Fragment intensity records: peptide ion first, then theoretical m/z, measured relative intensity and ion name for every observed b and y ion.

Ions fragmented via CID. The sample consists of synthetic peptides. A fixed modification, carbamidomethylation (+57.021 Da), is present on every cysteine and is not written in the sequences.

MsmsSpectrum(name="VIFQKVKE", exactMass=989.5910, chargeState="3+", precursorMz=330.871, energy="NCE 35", productMz=[213.160,276.155,316.192,389.727,446.269,503.319,631.377], RelativeIntensity=[9,1,1,100,27,2,1], ann=["b2","y2","y5(2+)","y6(2+)","y7(2+)","y4","y5"])

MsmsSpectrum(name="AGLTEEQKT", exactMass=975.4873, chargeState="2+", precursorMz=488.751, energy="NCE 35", productMz=[242.150,248.160,253.134,317.656,343.198,368.180,376.219,424.722,429.222,453.232,472.240,505.262,601.283,634.304,729.341,735.352,848.436,857.436,905.457], RelativeIntensity=[24,17,7,1,24,12,17,34,100,14,33,27,14,37,39,69,5,44,4], ann=["b3","y2","y4(2+)","y5(2+)","b4","y6(2+)","y3","y7(2+)","b8(2+)","y8(2+)","b5","y4","b6","y5","b7","y6","y7","b8","y8"])

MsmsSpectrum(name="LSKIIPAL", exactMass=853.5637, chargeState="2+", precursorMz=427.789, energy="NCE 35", productMz=[132.102,201.123,203.139,300.192,326.723,329.218,362.242,413.276,442.302,526.360,555.386,652.439,654.455,723.476,741.487], RelativeIntensity=[8,5,3,100,2,2,17,6,7,2,94,6,13,43,8], ann=["y1","b2","y2","y3","b6(2+)","b3","b7(2+)","y4","b4","y5","b5","b6","y6","b7","y7"])

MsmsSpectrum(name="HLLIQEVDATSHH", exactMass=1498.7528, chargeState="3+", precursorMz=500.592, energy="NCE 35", productMz=[156.077,241.111,276.630,334.143,367.713,380.168,383.678,417.248,448.199,474.761,477.318,481.215,510.280,552.253,560.803,604.320,605.377,667.279,672.849,681.854,734.420,766.348,833.488,948.515], RelativeIntensity=[17,2,10,10,7,20,20,10,7,22,10,100,2,34,10,2,20,44,66,15,41,10,7,5], ann=["y1","y4(2+)","y5(2+)","y6(2+)","b6(2+)","y3","y7(2+)","b7(2+)","y8(2+)","b8(2+)","b4","y4","b9(2+)","y5","b10(2+)","b11(2+)","b5","y6","b12(2+)","y12(2+)","b6","y7","b7","b8"])

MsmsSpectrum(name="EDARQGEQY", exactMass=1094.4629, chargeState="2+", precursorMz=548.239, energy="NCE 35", productMz=[182.081,245.077,310.140,316.114,393.672,426.204,439.182,457.702,472.215,483.717,496.204,600.274,624.262,657.295,780.363,786.338,851.401,914.396,966.428], RelativeIntensity=[34,2,24,2,12,10,18,100,14,6,6,8,8,8,6,32,6,20,2], ann=["y1","b2","y2","b3","b7(2+)","y7(2+)","y3","b8(2+)","b4","y8(2+)","y4","b5","y5","b6","y6","b7","y7","b8","y8"])

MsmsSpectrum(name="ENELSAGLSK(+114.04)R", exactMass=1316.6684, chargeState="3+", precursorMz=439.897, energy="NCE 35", productMz=[209.132,252.648,309.190,337.701,373.135,417.257,473.277,486.219,504.289,537.799,594.820,674.394,701.310], RelativeIntensity=[2,7,4,18,23,100,28,1,7,20,1,2,2], ann=["y2(2+)","y3(2+)","y4(2+)","y5(2+)","b3","y2","y8(2+)","b4","y3","y9(2+)","y10(2+)","y5","b7"])

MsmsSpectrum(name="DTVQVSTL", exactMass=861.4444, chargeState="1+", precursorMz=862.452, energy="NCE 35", productMz=[316.150,419.250,444.209,543.277,547.309,630.309,646.377,731.357,747.425], RelativeIntensity=[5,4,17,100,19,38,6,46,2], ann=["b3","y4","b4","b5","y5","b6","y6","b7","y7"])

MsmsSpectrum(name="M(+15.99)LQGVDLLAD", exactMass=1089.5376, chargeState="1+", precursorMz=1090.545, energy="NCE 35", productMz=[389.185,446.207,545.275,546.277,645.345,660.302,702.367,773.386,830.425,886.470,957.507], RelativeIntensity=[9,2,7,1,8,21,6,39,15,90,100], ann=["b3","b4","b5","y5","y6","b6","y7","b7","y8","b8","b9"])

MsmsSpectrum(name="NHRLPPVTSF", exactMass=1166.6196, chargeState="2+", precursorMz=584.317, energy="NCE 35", productMz=[166.086,252.109,253.118,309.677,354.166,358.204,408.210,453.234,458.262,458.766,501.778,521.294,527.296,550.287,618.347,647.340,715.400,760.424,814.468,915.516,916.525,1002.548], RelativeIntensity=[3,13,21,5,15,10,65,4,49,18,58,93,14,20,16,100,3,25,66,17,28,4], ann=["y1","b2","y2","b5(2+)","y3","b6(2+)","b3","y4","b8(2+)","y8(2+)","b9(2+)","b4","y9(2+)","y5","b5","y6","b6","y7","b7","b8","y8","b9"])

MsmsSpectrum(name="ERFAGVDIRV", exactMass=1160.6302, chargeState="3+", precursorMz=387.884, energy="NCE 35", productMz=[251.653,252.632,274.187,301.187,329.698,330.677,444.732,502.298,504.257,522.783,561.278,601.367,658.388,660.346], RelativeIntensity=[33,6,9,12,5,31,2,100,8,3,12,2,2,8], ann=["y4(2+)","b4(2+)","y2","y5(2+)","y6(2+)","b6(2+)","b8(2+)","y4","b4","b9(2+)","b5","y5","y6","b6"])

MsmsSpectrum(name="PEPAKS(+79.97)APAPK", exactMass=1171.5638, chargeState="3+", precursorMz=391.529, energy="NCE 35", productMz=[206.631,227.103,244.166,262.147,315.203,324.155,395.193,412.255,425.215,465.210,473.742,483.293,523.287], RelativeIntensity=[9,38,9,9,3,6,6,21,32,15,100,6,12], ann=["y4(2+)","b2","y2","b5(2+)","y3","b3","b4","y4","y8(2+)","b9(2+)","y9(2+)","y5","b5"])

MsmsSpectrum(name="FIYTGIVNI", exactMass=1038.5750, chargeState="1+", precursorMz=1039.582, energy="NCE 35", productMz=[345.213,424.223,458.297,515.319,525.271,582.292,616.366,695.376,779.430,794.445,908.488], RelativeIntensity=[2,6,3,5,5,16,30,100,34,99,53], ann=["y3","b3","y4","y5","b4","b5","y6","b6","y7","b7","b8"])

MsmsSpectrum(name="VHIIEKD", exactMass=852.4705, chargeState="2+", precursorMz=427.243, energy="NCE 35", productMz=[134.045,237.135,252.637,262.140,350.219,360.724,377.708,391.182,463.303,504.266,592.345,617.350,720.440,754.409], RelativeIntensity=[2,79,1,9,40,7,66,8,8,31,27,100,4,2], ann=["y1","b2","y4(2+)","y2","b3","b6(2+)","y6(2+)","y3","b4","y4","b5","y5","b6","y6"])